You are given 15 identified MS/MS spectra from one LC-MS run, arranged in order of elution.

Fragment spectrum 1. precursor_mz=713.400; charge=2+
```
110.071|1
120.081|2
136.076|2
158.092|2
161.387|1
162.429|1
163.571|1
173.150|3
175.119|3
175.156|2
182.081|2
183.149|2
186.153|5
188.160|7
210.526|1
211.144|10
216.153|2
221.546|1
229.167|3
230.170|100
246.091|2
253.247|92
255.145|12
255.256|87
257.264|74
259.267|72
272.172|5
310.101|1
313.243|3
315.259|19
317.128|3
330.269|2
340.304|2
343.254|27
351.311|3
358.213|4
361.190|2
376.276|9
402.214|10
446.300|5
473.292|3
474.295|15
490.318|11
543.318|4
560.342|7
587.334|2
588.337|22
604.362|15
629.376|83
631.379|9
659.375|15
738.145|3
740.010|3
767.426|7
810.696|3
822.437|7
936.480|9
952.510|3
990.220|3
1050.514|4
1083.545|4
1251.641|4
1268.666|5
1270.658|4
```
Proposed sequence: (+229.16)-LMNAYNNK(+229.16) 0.99
Fragment assignments:
ion	m/z
immonium Y	136.076
intact tag	230.170
a1	315.259
internal MNA	317.128
b1	343.254
y1	376.276
a2	446.300
y2-NH3	473.292
b2	474.295
y2	490.318
a3	560.342
y3-NH3	587.334
b3	588.337
y3	604.362
a4	631.379
b4	659.375
y4	767.426
b5	822.437
b6	936.480
y6	952.510
b7	1050.514
y7	1083.545

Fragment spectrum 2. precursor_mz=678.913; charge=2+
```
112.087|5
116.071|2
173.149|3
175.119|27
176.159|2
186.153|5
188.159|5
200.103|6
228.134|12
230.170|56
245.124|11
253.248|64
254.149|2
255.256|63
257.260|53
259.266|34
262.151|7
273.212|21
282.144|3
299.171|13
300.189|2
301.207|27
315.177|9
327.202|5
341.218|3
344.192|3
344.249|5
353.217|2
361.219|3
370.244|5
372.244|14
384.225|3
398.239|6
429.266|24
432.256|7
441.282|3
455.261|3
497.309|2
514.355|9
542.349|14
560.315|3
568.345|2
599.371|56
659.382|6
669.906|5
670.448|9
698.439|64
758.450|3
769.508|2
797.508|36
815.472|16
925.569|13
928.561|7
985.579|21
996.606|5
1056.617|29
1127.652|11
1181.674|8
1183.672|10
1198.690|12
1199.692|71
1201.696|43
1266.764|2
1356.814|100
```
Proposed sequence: (+229.16)-AAGIGVVQAVSR 0.99
Fragment assignments:
ion	m/z
immonium R-NH3	112.087
y1	175.119
internal GIG	228.134
intact tag	230.170
y2-NH3	245.124
y2	262.151
a1	273.212
internal VQA	299.171
b1	301.207
internal VVQ	327.202
y3-NH3	344.192
a2	344.249
y3	361.219
b2	372.244
internal GVVQ	384.225
internal VVQA	398.239
b3	429.266
y4	432.256
a4	514.355
b4	542.349
y5	560.315
b5	599.371
y6	659.382
precursor-H2O^2	669.906
a6	670.448
b6	698.439
y7	758.450
a7	769.508
b7	797.508
y8	815.472
b8	925.569
y9	928.561
y10	985.579
b9	996.606
y11	1056.617
precursor	1356.814

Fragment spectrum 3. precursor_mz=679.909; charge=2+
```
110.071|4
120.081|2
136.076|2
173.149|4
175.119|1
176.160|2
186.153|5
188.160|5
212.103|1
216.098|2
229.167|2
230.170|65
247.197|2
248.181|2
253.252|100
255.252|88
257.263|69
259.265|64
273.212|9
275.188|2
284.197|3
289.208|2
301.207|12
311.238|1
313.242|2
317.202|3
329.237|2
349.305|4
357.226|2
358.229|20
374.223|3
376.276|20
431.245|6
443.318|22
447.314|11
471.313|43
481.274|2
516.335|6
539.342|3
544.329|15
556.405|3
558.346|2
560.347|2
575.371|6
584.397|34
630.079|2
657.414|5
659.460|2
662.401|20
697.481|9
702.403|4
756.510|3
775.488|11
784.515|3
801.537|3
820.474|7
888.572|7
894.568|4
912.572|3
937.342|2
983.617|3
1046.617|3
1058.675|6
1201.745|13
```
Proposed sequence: (+229.16)-SGGLIYYK(+229.16) 0.90
Fragment assignments:
ion	m/z
immonium Y	136.076
intact tag	230.170
a1	289.208
b1	317.202
b2	374.223
y1	376.276
b3	431.245
a4	516.335
y2	539.342
b4	544.329
b5	657.414
y3	702.403
b6	820.474
Probable co-eluting peptide: (+229.16)-AGIIISQAK(+229.16) [z=2] - b2 358.229, y2 447.314, b3 471.313, y3 575.371, b4 584.397, y4 662.401, b5 697.481, y5 775.488, b6 784.515, y6 888.572, b7 912.572, y8 1058.675

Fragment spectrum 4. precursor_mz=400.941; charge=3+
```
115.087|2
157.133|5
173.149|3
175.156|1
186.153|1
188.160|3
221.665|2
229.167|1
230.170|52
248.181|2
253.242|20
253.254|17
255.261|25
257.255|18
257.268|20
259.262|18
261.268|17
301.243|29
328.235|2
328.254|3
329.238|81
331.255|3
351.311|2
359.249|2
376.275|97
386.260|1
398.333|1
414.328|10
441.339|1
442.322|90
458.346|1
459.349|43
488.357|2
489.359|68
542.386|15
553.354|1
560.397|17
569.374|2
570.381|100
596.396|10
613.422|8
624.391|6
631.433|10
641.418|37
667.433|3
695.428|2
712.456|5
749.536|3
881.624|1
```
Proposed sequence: (+229.16)-VLQAALK(+229.16) 0.99
Fragment assignments:
ion	m/z
intact tag	230.170
a1	301.243
b1	329.238
y1-NH3	359.249
y1	376.275
a2	414.328
b2	442.322
y2	489.359
a3	542.386
b3-NH3	553.354
y3	560.397
b3	570.381
y4-H2O	613.422
b4-NH3	624.391
y4	631.433
b4	641.418
b5-NH3	695.428
b5	712.456

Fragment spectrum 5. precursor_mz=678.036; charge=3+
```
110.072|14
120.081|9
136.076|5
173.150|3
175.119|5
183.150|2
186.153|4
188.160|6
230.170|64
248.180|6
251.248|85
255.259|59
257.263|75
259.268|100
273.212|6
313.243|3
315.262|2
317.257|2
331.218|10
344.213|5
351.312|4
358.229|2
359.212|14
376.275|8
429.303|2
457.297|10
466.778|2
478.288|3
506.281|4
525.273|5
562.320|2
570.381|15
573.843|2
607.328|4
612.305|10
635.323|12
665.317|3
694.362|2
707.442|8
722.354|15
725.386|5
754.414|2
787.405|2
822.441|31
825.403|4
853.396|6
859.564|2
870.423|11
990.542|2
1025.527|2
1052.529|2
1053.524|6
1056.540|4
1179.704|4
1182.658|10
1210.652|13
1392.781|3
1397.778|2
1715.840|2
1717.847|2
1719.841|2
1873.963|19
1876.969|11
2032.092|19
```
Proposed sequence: [+229.1629]-EFESMK[+229.1629]PLSC[+45.9877]K[+229.1629] 0.90
Fragment assignments:
ion	m/z
immonium F	120.081
intact tag	230.170
a1	331.218
b1	359.212
y1	376.275
a2	478.288
b2	506.281
y2	525.273
a3	607.328
y3	612.305
b3	635.323
a4	694.362
b4	722.354
y4	725.386
b9^2	754.414
y5	822.441
a5	825.403
b5	853.396
y6	1179.704
a6	1182.658
b6	1210.652
y8	1397.778
precursor	2032.092

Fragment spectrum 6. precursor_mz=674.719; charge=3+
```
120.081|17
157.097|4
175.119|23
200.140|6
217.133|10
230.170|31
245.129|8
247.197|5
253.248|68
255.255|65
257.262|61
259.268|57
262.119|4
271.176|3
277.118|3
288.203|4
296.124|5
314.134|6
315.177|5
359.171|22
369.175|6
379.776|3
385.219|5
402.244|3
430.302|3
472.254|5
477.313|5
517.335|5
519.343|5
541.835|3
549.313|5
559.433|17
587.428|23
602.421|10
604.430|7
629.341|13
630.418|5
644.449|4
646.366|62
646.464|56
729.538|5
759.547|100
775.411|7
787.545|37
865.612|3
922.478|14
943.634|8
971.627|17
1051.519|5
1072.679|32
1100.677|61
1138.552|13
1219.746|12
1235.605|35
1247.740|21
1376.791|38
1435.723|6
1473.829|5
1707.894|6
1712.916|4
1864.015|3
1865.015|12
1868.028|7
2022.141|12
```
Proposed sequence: (+229.16)-K(+229.16)SLPSEFEPFNLR 0.99
Fragment assignments:
ion	m/z
immonium F	120.081
y1	175.119
internal PF-CO	217.133
intact tag	230.170
internal PF	245.129
internal FN	262.119
y2-NH3	271.176
internal EF	277.118
y2	288.203
internal PSE-H2O	296.124
internal PSE	314.134
y5-NH3^2	315.177
internal PFN	359.171
y3-NH3	385.219
y3	402.244
internal PFNL	472.254
b5-H2O^2	477.313
b6-H2O^2	541.835
y4	549.313
a1	559.433
b1	587.428
y5-NH3	629.341
y5	646.366
a2	646.464
a3	759.547
y6	775.411
b3	787.545
y7	922.478
a5	943.634
b5	971.627
y8	1051.519
a6	1072.679
b6	1100.677
y9	1138.552
a7	1219.746
y10	1235.605
b7	1247.740
b8	1376.791
y12	1435.723
b9	1473.829
precursor	2022.141

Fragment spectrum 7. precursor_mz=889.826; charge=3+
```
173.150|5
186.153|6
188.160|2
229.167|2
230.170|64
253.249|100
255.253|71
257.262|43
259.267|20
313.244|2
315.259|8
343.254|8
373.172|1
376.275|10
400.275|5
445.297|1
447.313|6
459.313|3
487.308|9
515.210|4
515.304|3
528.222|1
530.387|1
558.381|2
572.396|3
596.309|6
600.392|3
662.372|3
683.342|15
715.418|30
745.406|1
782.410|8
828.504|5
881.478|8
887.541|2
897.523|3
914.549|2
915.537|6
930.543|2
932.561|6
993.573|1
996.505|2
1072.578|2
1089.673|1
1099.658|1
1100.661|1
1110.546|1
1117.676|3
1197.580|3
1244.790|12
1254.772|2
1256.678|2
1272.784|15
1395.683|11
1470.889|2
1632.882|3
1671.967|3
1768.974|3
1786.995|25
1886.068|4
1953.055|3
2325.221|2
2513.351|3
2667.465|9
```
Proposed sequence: [+229.1629]-LGSLDLSK[+229.1629]PTSNDVVSC[+45.9877]AK[+229.1629] 0.90
Fragment assignments:
ion	m/z
intact tag	230.170
a1	315.259
b1	343.254
internal GSLD	373.172
y1	376.275
b2	400.275
y2	447.313
a3	459.313
b3	487.308
internal PTSND	515.210
internal LSK[+229.1629]	558.381
a4	572.396
y3	596.309
b4	600.392
y4	683.342
b5	715.418
y5	782.410
b6	828.504
y6	881.478
a7	887.541
b7-H2O	897.523
b7	915.537
y7	996.505
y8	1110.546
y9	1197.580
a8	1244.790
b8-H2O	1254.772
b8	1272.784
y11	1395.683
b10	1470.889
b12	1671.967
b13-H2O	1768.974
b13	1786.995
b14	1886.068
y14	1953.055
y18	2325.221
precursor	2667.465

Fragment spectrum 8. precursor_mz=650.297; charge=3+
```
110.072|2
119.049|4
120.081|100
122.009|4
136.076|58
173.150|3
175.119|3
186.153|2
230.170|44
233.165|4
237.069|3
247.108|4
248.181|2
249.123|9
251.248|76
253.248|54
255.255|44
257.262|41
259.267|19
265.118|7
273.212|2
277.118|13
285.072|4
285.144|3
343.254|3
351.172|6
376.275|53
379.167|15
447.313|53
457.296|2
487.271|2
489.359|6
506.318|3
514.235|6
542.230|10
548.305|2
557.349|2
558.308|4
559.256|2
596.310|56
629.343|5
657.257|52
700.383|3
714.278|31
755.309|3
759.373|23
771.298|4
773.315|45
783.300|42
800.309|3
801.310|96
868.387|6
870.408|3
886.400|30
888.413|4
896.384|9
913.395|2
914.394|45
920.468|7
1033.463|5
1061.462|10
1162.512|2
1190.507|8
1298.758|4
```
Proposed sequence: [+229.1629]-C[+45.9877]YDGSLFEYC[+45.9877]AK[+229.1629] 0.90
Fragment assignments:
ion	m/z
immonium F	120.081
immonium Y	136.076
intact tag	230.170
internal FE-CO	249.123
internal FE	277.118
a1	351.172
y1	376.275
b1	379.167
y2	447.313
a2	514.235
b2	542.230
y3	596.310
b3	657.257
b4	714.278
y4	759.373
a5	773.315
b5-H2O	783.300
b5	801.310
y5-H2O	870.408
a6	886.400
y5	888.413
b6-H2O	896.384
b6	914.394
a7	1033.463
b7	1061.462
a8	1162.512
b8	1190.507

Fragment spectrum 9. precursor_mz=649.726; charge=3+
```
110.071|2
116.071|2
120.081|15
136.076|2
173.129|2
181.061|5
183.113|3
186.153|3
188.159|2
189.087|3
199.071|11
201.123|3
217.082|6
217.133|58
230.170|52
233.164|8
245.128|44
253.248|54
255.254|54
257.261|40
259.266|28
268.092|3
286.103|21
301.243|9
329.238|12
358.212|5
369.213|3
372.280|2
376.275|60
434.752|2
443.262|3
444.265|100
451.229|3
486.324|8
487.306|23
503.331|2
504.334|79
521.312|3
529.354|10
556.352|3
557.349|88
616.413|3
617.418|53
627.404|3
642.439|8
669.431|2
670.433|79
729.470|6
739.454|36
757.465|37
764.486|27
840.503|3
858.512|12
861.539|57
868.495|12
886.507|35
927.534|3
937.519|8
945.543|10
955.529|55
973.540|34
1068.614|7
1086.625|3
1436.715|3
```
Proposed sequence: (+229.16)-VDILSESLPFIQK(+229.16) 0.99
Fragment assignments:
ion	m/z
immonium F	120.081
internal LS-CO	173.129
internal LS-H2O	183.113
internal SE-CO	189.087
internal SE-H2O	199.071
internal LS	201.123
internal SE	217.082
internal PF-CO	217.133
intact tag	230.170
internal PF	245.128
a1	301.243
b1	329.238
internal LPF	358.212
y1	376.275
b2	444.265
y2-H2O	486.324
y2-NH3	487.306
y2	504.334
a3	529.354
b3	557.349
y3	617.418
a4	642.439
b4	670.433
a5	729.470
b5-H2O	739.454
b5	757.465
y4	764.486
a6	858.512
y5	861.539
b6-H2O	868.495
b6	886.507
a7	945.543
b7-H2O	955.529
b7	973.540
b8-H2O	1068.614
b8	1086.625

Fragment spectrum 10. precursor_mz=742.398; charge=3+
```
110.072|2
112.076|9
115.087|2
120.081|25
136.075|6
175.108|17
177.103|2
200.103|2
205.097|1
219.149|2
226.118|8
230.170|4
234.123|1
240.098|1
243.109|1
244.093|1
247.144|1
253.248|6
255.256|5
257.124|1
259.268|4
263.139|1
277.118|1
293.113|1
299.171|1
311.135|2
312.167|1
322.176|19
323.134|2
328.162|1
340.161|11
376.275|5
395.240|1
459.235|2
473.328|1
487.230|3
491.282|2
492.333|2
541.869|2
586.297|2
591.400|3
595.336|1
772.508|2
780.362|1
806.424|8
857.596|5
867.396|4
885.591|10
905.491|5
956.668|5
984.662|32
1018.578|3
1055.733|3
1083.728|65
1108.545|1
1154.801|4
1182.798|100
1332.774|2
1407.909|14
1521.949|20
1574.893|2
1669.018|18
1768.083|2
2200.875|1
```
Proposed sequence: (+229.16)-NFISDVIVQLSGNEASFR 0.90
Fragment assignments:
ion	m/z
immonium F	120.081
intact tag	230.170
b2	491.282
y7	780.362
b5	806.424
y8	867.396
b6	905.491
b7	1018.578
y10	1108.545

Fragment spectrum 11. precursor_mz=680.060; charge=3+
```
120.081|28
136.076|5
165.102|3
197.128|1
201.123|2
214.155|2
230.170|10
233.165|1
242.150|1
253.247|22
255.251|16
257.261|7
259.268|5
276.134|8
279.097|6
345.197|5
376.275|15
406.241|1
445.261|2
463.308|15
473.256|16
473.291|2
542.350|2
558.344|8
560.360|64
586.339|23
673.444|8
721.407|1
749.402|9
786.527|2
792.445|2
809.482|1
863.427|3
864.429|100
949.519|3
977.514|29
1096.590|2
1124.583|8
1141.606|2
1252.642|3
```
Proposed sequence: (+229.16)-DQIYDIFQLLPSK(+229.16) 0.99
Fragment assignments:
ion	m/z
immonium F	120.081
immonium Y	136.076
internal QI-CO	214.155
intact tag	230.170
internal QI	242.150
internal FQ	276.134
internal YD	279.097
b1	345.197
y1	376.275
a2	445.261
y2	463.308
b2	473.256
y3-H2O	542.350
a3	558.344
y3	560.360
b3	586.339
y4	673.444
a4	721.407
b4	749.402
y5	786.527
b5	864.429
a6	949.519
b6	977.514
a7	1096.590
b7	1124.583
b8	1252.642

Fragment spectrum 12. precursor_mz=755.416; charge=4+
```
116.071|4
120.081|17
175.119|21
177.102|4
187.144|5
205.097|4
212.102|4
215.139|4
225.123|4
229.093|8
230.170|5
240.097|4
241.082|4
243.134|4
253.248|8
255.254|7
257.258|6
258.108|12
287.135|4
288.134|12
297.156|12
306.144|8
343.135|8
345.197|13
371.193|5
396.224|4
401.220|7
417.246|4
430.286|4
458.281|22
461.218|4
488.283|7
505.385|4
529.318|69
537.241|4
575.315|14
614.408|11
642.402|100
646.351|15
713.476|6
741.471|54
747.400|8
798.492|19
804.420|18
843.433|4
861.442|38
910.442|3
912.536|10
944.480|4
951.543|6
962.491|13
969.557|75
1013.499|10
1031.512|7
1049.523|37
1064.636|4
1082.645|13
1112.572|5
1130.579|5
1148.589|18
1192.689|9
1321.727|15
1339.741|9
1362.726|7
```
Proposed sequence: (+229.16)-DLALVGNGLQELGFTIVSTGGTASALER 0.99
Fragment assignments:
ion	m/z
immonium F	120.081
y1	175.119
internal GF-CO	177.102
internal TI-CO	187.144
internal GF	205.097
internal TI	215.139
internal EL-H2O	225.123
internal GNG	229.093
intact tag	230.170
internal QE-H2O	240.097
internal EL	243.134
internal QE	258.108
y2-NH3	287.135
internal GFT-H2O	288.134
internal GFT	306.144
b1	345.197
internal LQE	371.193
y3	417.246
a2	430.286
b2	458.281
y4	488.283
b3	529.318
y5	575.315
a4	614.408
b4	642.402
y6	646.351
a5	713.476
b5	741.471
y7	747.400
b6	798.492
y8	804.420
y9-H2O	843.433
y9	861.442
b7	912.536
y10-H2O	944.480
b8-H2O	951.543
y10	962.491
b8	969.557
y11-H2O	1031.512
y11	1049.523
b9-H2O	1064.636
b9	1082.645
y12-H2O	1130.579
y12	1148.589
b10-H2O	1192.689
b11-H2O	1321.727
b11	1339.741
y14	1362.726

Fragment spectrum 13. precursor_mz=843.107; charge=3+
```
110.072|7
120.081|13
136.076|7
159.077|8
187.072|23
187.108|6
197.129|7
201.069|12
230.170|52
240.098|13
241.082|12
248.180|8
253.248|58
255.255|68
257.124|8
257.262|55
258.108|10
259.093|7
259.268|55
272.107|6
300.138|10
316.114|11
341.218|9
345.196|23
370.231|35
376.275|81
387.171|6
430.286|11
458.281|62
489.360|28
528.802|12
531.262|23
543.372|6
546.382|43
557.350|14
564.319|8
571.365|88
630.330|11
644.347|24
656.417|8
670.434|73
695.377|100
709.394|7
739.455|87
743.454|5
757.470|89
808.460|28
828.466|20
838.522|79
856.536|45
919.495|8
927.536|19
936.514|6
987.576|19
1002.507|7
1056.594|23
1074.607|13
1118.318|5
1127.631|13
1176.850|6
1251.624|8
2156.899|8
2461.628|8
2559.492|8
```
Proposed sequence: [+229.1629]-DLIVSVMSAMGEEQIC[+45.9877]GLK[+229.1629] 0.90
Fragment assignments:
ion	m/z
internal SA	159.077
internal GE	187.072
internal VS	187.108
intact tag	230.170
internal EQ-H2O	240.098
internal EE-H2O	241.082
internal EQ	258.108
internal EE	259.093
internal GEE	316.114
b1	345.196
y1	376.275
a2	430.286
b2	458.281
y2	489.360
a3	543.372
y3	546.382
b3	571.365
b4	670.434
y4	695.377
b5-H2O	739.455
b5	757.470
y5	808.460
b6-H2O	838.522
b6	856.536
y6-NH3	919.495
y6	936.514
b7	987.576
b8-H2O	1056.594
b8	1074.607
b9-H2O	1127.631
y9	1251.624

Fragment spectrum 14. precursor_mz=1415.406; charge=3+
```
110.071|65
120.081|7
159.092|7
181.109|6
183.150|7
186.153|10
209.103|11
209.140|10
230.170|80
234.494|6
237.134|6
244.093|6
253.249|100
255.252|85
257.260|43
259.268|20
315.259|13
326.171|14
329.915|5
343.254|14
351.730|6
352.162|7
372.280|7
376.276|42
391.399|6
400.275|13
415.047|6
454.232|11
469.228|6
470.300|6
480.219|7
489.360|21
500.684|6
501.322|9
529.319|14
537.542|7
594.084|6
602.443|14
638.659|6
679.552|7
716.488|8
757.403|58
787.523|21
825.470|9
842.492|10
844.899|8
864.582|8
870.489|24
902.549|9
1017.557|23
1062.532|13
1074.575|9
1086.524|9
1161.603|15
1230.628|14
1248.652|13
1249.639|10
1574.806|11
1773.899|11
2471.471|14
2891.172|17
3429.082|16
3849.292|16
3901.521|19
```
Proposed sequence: (+229.16)-LGENNLFGSSPIDQAHVDQWIDFSSLEIDANLLK(+229.16) 0.90
Fragment assignments:
ion	m/z
immonium H	110.071
immonium F	120.081
immonium W	159.092
intact tag	230.170
a1	315.259
internal PID	326.171
b1	343.254
internal HVD	352.162
a2	372.280
y1	376.276
b2	400.275
internal PIDQ	454.232
internal HVDQ	480.219
y2	489.360
a3	501.322
b3	529.319
y3	602.443
y4	716.488
b5	757.403
y5	787.523
a6	842.492
b6	870.489
y6	902.549
b7	1017.557
b18^2	1062.532
b8	1074.575
b9	1161.603
b10-H2O	1230.628
b10	1248.652

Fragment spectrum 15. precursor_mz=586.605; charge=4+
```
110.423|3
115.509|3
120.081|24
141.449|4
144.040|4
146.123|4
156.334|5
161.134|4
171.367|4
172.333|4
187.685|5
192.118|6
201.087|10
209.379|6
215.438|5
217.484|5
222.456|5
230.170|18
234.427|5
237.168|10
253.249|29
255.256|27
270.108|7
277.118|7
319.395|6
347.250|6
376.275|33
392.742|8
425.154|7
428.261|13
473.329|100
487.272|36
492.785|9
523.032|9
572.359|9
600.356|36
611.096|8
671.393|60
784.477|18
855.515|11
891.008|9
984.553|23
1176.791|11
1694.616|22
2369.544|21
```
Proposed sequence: (+229.16)-EQLAIAEFAESLLIIPK(+229.16) 0.99
Fragment assignments:
ion	m/z
immonium F	120.081
internal AE	201.087
intact tag	230.170
y2^2	237.168
internal EF	277.118
y1	376.275
y2	473.329
b2	487.272
a3	572.359
b3	600.356
b4	671.393
b5	784.477
b6	855.515
b7	984.553

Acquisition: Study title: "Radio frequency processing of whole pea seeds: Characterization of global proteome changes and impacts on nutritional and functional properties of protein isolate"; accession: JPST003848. Organism(s): Lathyrus oleraceus subsp. oleraceus. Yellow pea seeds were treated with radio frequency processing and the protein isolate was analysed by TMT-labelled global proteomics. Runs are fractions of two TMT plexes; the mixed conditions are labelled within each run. Protein isolate from pea seeds, TMT labelling, fractionation into 8 fractions per plex, LC-MS/MS on Q Exactive. Experimental condition: material: seed protein isolate. Enzyme: trypsin. The mass spectrometer was Q Exactive.